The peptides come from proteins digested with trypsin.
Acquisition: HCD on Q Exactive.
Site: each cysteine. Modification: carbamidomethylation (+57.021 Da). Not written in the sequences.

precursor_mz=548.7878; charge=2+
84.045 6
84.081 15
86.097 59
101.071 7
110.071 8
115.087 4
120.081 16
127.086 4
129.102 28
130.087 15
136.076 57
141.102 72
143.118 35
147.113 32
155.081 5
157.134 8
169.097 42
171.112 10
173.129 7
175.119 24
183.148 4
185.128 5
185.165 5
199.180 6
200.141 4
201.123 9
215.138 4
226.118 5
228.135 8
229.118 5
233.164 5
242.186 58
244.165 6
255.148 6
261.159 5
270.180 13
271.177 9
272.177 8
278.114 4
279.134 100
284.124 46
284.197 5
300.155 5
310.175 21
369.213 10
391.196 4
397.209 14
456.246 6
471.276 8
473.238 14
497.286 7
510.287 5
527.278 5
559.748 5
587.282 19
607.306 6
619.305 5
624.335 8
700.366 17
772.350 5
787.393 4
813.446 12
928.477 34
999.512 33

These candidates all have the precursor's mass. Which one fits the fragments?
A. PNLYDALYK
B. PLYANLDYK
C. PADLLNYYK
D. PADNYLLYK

The peptide is PADLLNYYK (C).

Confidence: 0.99
What each peak is:
m/z 84.081: K-NH3 immonium
m/z 86.097: L/I immonium
m/z 129.102: y1-H2O
m/z 130.087: y1-NH3
m/z 136.076: Y immonium
m/z 141.102: a2
m/z 147.113: y1
m/z 169.097: b2
m/z 200.141: LN-CO internal
m/z 201.123: DL-CO internal
m/z 228.135: LN internal
m/z 229.118: DL internal
m/z 278.114: NY internal
m/z 284.124: b3
m/z 300.155: ADL internal
m/z 310.175: y2
m/z 369.213: a4
m/z 391.196: LNY internal
m/z 397.209: b4
m/z 456.246: DLLN internal
m/z 473.238: y3
m/z 510.287: b5
m/z 587.282: y4
m/z 607.306: b6-NH3
m/z 624.335: b6
m/z 700.366: y5
m/z 787.393: b7
m/z 813.446: y6
m/z 928.477: y7
m/z 999.512: y8